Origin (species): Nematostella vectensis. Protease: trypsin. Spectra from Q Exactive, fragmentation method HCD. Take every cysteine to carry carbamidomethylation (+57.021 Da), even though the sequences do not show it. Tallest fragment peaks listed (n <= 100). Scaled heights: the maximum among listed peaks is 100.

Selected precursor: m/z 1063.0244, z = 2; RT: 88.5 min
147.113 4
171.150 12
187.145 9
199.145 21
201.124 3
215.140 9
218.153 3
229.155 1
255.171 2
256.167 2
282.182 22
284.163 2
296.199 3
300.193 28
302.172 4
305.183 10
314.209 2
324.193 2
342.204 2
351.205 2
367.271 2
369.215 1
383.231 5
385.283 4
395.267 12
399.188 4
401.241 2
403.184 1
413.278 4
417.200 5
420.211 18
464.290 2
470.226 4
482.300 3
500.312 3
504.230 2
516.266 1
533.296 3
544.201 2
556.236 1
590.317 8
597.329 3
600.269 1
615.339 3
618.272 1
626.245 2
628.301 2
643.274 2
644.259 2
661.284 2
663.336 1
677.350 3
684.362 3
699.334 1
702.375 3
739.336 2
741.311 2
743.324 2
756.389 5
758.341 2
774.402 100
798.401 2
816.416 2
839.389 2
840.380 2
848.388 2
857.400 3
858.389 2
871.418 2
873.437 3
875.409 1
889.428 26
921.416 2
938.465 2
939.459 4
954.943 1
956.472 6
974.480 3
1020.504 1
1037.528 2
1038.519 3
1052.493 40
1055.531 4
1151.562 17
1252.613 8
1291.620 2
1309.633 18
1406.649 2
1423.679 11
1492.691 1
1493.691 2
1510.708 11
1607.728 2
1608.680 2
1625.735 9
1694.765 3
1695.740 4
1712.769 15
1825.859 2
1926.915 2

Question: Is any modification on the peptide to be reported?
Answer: None to report.

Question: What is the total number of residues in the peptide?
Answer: Peptide length = 21 residues.

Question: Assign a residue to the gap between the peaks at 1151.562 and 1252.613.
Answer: Gap of 101.051 observed, consistent with residue mass 101.048 for threonine (T).

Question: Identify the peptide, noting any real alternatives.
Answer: VVTLSDSNGTVYDPSGIDSAK [99%]

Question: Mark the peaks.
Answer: 147.113 = y1, 218.153 = y2, 305.183 = y3, 420.211 = y4, 533.296 = y5, 590.317 = y6, 677.350 = y7, 774.402 = y8, 889.428 = y9, 1052.493 = y10, 1151.562 = y11, 1252.613 = y12, 1309.633 = y13, 1423.679 = y14, 1510.708 = y15, 1625.735 = y16, 1712.769 = y17, 1825.859 = y18, 1926.915 = y19, 199.145 = b2, 300.193 = b3, 413.278 = b4, 500.312 = b5, 615.339 = b6, 702.375 = b7, 816.416 = b8, 873.437 = b9, 974.480 = b10, 201.124 = y2-NH3, 403.184 = y4-NH3, 516.266 = y5-NH3, 756.389 = y8-H2O, 871.418 = y9-H2O, 1291.620 = y13-H2O, 1406.649 = y14-NH3, 1492.691 = y15-H2O, 1493.691 = y15-NH3, 1607.728 = y16-H2O, 1694.765 = y17-H2O, 1695.740 = y17-NH3, 954.943 = y19-H2O^2+, 282.182 = b3-H2O, 395.267 = b4-H2O, 482.300 = b5-H2O, 597.329 = b6-H2O, 684.362 = b7-H2O, 798.401 = b8-H2O, 956.472 = b10-H2O, 171.150 = a2, 385.283 = a4, 187.145 = TL-CO internal, 215.140 = TL internal, 284.163 = TLS-H2O internal, 296.199 = VTL-H2O internal, 302.172 = TLS internal, 314.209 = VTL internal, 401.241 = VTLS internal, 417.200 = TLSD internal, 470.226 = PSGID internal

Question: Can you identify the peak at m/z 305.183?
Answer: The peak at m/z 305.183 comes from y3, that is, the last 3 residues (SAK), charge 1+.